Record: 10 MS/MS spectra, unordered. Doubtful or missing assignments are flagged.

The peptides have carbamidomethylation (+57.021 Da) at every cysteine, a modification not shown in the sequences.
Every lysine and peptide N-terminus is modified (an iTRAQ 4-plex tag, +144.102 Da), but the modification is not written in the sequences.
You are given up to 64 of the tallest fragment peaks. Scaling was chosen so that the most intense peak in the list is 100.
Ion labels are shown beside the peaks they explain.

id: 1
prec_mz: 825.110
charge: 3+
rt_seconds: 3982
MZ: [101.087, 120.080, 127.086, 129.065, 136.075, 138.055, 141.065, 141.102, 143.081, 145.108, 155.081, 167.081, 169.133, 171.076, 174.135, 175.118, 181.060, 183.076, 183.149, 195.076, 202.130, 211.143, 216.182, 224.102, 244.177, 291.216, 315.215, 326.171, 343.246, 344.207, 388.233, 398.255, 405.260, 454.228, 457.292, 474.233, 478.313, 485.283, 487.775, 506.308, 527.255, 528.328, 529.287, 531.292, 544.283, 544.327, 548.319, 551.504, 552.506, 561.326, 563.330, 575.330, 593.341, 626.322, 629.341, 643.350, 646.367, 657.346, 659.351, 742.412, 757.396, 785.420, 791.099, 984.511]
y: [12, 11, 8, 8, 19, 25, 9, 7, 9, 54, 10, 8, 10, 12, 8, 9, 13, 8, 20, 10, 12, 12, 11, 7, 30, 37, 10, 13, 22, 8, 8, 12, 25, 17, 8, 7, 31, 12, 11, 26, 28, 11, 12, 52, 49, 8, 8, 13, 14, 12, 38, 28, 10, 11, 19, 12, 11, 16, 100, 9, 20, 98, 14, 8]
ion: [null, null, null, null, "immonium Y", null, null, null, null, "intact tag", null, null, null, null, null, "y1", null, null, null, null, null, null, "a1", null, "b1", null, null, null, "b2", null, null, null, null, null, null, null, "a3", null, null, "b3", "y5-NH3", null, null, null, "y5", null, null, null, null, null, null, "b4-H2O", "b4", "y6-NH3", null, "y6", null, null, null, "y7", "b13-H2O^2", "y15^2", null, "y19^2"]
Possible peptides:
#1 VVYSPVDGTRPSESIVVPGNTR (high)
PTMs: only the fixed ones
Molecular formula: C105[13C]3H177N30[15N]O35
Explained intensity: 40%

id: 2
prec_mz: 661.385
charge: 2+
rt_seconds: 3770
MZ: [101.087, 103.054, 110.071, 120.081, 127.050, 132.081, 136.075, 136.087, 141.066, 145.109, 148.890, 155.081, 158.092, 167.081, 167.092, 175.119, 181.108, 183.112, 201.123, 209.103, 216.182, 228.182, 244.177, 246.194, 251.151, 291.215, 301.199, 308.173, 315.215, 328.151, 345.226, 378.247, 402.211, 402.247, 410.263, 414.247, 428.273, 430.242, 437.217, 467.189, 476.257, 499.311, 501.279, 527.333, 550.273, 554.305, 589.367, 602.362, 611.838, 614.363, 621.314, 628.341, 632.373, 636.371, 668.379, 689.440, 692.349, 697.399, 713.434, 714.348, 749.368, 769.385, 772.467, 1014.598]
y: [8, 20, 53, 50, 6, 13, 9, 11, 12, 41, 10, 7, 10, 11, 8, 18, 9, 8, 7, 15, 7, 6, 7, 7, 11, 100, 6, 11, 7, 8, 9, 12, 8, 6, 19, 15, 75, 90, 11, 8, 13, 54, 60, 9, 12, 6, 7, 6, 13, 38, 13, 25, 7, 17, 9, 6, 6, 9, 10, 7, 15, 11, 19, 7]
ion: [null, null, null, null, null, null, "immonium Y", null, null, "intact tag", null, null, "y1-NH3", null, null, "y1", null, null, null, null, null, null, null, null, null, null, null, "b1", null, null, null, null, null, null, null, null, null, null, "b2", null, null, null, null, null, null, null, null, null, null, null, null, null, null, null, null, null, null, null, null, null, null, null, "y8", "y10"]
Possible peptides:
#1 YELGSGLAVLR (high)
PTMs: only the fixed ones
Molecular formula: C57[13C]3H100N15[15N]O17
Explained intensity: 11%

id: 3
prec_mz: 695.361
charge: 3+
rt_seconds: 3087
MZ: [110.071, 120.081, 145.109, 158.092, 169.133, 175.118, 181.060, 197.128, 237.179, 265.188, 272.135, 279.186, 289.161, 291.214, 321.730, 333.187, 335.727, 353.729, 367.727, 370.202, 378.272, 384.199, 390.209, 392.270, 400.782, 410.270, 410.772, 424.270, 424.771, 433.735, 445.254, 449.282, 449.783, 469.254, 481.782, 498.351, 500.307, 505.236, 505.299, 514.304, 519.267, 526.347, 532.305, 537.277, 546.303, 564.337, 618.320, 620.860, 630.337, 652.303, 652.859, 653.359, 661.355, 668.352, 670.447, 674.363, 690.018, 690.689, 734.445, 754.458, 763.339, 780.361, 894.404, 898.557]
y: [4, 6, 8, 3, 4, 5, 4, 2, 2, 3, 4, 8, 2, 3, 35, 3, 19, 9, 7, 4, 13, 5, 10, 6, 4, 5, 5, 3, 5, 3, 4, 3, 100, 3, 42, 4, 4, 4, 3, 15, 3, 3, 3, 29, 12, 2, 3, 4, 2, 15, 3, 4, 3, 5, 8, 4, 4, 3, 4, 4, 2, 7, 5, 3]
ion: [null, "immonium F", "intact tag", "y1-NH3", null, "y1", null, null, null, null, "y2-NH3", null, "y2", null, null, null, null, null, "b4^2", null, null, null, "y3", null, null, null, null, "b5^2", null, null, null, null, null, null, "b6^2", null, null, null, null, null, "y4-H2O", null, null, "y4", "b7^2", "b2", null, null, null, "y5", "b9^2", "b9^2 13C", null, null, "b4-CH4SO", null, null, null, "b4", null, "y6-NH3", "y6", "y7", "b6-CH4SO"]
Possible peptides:
#1 M(+15.99)KGLIDEVNQDFTNR (very high)
PTMs: oxidation on M1
Molecular formula: C83[13C]6H146N24[15N]2O29S
Explained intensity: 36%

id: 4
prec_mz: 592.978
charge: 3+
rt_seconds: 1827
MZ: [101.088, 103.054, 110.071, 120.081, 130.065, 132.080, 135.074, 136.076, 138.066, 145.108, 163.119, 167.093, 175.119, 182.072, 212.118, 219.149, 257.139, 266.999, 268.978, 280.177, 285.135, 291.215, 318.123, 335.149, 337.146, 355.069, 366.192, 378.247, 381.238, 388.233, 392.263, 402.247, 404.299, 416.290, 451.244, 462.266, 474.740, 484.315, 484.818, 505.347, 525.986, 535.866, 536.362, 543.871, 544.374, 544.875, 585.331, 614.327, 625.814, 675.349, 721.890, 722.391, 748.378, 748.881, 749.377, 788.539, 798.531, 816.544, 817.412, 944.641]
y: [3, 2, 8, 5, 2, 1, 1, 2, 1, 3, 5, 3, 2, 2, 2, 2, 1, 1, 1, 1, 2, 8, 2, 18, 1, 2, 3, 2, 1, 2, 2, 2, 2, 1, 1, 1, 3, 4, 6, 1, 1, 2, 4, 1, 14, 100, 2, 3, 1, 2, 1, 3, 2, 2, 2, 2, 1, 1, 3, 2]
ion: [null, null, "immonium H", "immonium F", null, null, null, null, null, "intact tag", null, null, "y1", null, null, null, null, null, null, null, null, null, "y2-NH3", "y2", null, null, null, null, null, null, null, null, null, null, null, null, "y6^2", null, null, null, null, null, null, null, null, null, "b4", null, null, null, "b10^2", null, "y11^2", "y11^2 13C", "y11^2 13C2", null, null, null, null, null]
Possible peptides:
#1 HFVGMLPEKDCR (high)
PTMs: only the fixed ones
Molecular formula: C72[13C]6H125N21[15N]2O20S2
Explained intensity: 19%

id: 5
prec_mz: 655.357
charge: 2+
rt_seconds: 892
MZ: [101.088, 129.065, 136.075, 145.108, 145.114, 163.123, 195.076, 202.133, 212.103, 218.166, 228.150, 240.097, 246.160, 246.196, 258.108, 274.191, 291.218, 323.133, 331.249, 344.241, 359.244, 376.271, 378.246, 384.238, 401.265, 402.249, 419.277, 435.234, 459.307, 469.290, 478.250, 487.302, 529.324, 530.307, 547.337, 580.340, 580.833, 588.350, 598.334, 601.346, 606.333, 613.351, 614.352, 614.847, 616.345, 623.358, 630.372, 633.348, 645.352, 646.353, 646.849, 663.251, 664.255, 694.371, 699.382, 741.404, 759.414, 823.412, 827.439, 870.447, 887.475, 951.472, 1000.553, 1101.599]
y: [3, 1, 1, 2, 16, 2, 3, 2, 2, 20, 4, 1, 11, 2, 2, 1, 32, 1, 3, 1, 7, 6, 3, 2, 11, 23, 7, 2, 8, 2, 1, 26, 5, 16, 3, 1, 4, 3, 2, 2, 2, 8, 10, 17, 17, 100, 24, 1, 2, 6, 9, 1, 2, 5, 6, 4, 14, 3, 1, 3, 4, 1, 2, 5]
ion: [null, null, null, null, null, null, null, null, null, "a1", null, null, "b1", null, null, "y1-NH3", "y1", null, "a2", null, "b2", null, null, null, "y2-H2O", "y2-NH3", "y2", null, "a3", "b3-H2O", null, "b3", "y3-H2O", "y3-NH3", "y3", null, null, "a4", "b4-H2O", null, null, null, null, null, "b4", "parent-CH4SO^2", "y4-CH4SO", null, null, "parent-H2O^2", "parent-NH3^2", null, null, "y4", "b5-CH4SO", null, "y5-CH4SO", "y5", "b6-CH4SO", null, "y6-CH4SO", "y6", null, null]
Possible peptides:
#1 TIQEM(+15.99)QQK (very high)
PTMs: oxidation on M5
Molecular formula: C49[13C]6H96N14[15N]2O18S
Explained intensity: 75%

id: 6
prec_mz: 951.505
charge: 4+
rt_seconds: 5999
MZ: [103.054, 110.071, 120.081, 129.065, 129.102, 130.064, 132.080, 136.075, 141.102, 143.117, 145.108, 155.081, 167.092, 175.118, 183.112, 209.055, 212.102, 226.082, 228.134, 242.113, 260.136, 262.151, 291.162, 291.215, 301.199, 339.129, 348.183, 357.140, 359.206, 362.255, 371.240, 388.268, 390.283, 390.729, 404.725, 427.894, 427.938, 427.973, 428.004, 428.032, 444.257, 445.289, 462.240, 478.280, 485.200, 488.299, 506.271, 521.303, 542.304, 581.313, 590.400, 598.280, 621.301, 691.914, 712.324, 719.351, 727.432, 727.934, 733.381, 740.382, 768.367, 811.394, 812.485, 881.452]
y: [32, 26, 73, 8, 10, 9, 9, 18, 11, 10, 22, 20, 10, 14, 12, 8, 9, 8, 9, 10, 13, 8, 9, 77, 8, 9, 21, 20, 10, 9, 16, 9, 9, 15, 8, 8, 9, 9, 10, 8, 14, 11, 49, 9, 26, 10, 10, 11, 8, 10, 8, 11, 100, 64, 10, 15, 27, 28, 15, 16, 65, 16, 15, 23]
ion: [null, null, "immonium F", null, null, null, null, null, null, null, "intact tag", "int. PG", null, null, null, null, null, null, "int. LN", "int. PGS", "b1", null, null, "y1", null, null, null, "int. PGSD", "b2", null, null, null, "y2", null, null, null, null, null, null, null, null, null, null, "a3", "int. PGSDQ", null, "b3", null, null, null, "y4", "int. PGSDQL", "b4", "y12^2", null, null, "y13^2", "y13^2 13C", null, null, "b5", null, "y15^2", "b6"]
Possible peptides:
#1 DVFDFIPGSDQLNVISCQGLAPSQGRPGLSLVK (high)
PTMs: only the fixed ones
Molecular formula: C163[13C]6H272N44[15N]2O51S
Explained intensity: 55%

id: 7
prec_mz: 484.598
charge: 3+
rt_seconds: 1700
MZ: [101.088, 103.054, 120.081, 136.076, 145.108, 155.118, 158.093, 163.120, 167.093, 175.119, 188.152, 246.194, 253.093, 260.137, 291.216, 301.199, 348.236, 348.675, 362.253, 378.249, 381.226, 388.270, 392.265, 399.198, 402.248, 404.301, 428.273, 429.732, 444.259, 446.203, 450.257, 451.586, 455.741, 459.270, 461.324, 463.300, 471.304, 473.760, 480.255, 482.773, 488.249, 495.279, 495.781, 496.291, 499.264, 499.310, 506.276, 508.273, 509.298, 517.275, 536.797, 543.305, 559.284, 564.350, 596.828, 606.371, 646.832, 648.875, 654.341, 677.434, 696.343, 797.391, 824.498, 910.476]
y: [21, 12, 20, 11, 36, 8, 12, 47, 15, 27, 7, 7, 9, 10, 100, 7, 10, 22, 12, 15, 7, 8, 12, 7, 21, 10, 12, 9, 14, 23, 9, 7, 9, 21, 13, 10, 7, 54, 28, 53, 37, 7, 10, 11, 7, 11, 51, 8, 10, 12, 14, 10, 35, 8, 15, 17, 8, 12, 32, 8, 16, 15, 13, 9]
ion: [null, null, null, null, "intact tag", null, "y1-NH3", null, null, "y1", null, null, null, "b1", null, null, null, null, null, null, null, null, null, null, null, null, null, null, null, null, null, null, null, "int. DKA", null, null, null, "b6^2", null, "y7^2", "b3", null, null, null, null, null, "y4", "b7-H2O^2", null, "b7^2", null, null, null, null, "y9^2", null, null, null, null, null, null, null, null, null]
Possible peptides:
#1 DLDKADSMIR (very high)
PTMs: only the fixed ones
Molecular formula: C55[13C]6H106N16[15N]2O20S
Explained intensity: 30%

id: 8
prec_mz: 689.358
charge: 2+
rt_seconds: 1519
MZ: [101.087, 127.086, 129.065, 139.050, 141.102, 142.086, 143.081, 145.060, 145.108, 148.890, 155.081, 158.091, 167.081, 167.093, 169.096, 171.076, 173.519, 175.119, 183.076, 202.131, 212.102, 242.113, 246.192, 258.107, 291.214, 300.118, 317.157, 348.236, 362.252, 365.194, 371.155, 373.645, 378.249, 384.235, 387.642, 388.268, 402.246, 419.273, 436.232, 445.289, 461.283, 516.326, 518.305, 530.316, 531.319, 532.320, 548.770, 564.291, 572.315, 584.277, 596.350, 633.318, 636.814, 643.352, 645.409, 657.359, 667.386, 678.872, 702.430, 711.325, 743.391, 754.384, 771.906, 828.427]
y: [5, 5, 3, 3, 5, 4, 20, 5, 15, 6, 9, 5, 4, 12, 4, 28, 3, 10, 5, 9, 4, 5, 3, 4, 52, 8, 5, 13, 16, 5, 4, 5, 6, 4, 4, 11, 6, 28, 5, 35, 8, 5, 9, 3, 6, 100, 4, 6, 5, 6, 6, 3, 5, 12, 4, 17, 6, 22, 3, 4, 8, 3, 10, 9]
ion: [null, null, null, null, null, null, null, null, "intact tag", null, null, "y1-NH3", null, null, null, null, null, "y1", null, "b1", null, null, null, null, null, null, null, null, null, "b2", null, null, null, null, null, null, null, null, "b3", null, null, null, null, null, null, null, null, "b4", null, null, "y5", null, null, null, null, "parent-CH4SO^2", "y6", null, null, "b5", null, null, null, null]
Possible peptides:
#1 GYAQM(+15.99)APVQPR (high)
PTMs: oxidation on M5
Molecular formula: C57[13C]3H96N17[15N]O17S
Explained intensity: 14%

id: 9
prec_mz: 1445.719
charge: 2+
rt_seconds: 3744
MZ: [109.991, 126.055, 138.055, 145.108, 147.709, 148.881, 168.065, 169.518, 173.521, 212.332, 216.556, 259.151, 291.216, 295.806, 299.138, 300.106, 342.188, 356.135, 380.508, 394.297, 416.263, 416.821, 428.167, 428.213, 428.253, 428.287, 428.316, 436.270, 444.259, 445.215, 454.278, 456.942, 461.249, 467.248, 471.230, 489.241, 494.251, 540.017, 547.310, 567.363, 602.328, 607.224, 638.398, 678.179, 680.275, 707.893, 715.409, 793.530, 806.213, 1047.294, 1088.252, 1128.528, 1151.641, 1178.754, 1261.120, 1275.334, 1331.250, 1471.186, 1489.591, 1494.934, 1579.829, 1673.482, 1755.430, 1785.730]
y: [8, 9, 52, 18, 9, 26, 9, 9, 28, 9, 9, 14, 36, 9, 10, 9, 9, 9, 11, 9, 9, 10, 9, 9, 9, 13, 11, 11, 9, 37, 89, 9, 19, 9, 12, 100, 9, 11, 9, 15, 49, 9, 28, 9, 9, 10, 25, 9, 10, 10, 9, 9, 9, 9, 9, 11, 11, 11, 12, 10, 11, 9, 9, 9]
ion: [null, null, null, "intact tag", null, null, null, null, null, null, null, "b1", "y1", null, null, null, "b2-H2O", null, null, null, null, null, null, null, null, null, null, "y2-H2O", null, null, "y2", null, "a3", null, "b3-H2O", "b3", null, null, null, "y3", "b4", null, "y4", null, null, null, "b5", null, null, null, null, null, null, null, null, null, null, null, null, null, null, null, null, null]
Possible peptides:
#1 NTEILTGSWSDQTYPEGTQAIYK (high)
PTMs: only the fixed ones
Molecular formula: C123[13C]6H196N30[15N]2O43
Explained intensity: 42%

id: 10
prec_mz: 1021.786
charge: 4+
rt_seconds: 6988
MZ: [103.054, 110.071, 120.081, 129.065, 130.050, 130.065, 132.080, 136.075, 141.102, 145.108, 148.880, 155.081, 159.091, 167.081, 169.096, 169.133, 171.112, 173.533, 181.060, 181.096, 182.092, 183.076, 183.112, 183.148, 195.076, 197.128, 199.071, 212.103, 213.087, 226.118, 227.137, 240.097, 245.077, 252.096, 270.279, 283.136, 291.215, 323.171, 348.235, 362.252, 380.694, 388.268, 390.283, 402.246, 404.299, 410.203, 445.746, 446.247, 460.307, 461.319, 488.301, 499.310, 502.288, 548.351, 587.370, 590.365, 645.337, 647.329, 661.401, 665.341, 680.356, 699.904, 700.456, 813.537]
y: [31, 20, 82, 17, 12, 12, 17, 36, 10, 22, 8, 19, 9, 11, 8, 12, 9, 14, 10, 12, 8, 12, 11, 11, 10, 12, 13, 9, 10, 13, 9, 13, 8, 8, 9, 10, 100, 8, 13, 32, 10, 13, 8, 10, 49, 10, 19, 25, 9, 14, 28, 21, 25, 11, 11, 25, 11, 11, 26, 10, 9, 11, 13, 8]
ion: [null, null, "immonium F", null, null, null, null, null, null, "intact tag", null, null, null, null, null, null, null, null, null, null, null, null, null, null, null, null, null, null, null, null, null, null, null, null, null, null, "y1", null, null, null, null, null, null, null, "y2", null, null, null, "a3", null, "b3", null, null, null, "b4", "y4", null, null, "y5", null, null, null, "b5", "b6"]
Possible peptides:
#1 MLVVLLQANRDPDAGIDEAQVEQDAQALFQAGELK (low)

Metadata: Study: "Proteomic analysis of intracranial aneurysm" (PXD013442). In terms of species, the sample is from Homo sapiens. Recorded for this sample: material: brain vessel tissue; groups in itraq mix: control and three intracranial aneurysm subgroups (pooled). The peptides come from proteins digested with trypsin. Setup: LTQ Orbitrap, HCD.